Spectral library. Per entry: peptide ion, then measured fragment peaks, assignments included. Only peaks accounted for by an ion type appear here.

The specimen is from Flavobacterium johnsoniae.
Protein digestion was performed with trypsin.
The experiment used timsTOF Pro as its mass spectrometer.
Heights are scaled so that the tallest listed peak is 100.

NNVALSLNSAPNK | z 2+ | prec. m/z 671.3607
229.092 [12] (b2)
328.165 [23] (b3)
358.209 [17] (y3)
399.197 [10] (b4)
429.246 [8] (y4)
495.259 [8] (b5-NH3)
630.314 [9] (y6)
725.391 [6] (y7-H2O)
743.417 [19] (y7)
830.436 [67] (y8)
926.488 [8] (y9-NH3)
943.515 [9] (y9)
1014.559 [100] (y10)
Assignment confidence: firm